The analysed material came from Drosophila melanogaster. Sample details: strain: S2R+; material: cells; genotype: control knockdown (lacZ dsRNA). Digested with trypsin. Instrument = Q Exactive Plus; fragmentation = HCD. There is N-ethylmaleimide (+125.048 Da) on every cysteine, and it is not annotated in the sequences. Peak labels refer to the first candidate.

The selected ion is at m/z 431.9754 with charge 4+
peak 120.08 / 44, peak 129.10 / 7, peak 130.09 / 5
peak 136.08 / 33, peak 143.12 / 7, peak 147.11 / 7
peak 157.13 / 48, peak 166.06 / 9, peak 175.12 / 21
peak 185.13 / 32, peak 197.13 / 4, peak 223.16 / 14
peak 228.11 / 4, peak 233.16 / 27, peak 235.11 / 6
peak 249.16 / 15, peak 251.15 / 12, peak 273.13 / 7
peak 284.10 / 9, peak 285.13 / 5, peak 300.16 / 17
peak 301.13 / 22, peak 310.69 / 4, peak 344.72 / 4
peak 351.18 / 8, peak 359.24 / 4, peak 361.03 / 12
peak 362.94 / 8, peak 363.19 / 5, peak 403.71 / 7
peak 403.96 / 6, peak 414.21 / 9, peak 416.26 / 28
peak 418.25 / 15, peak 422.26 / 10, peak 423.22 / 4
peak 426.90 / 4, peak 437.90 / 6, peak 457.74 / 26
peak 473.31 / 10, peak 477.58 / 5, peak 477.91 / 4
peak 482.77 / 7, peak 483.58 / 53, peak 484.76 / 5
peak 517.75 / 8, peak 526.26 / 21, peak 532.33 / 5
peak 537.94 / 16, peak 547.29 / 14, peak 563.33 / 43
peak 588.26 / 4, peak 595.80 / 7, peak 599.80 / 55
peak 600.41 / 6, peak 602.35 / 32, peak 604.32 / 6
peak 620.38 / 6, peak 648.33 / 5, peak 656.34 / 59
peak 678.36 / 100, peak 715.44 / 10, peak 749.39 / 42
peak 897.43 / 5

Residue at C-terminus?
Arginine, i.e. R.

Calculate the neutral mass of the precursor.
Subtract 1.00728 from the m/z and multiply the result by 4: 1723.872 Da.

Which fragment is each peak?
175.12 is y1 +R | 457.74 is y7^2 | 526.26 is y8^2 +H | 351.18 is y8^3 | 599.80 is y9^2 +F | 656.34 is y10^2 +L | 437.90 is y10^3 | 483.58 is y11^3 +H | 362.94 is y11^4 | 537.94 is y12^3 +Y | 403.71 is y12^4 | 414.21 is b3 +IYH | 897.43 is y7-NH3 | 517.75 is y8-NH3^2 | 249.16 is a2 | 120.08 is imm. F | 136.08 is imm. Y | 363.19 is y11^4+i | 403.96 is y12^4+i

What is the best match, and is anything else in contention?
IYHLFHGLCANRR
Assignment confidence: 99%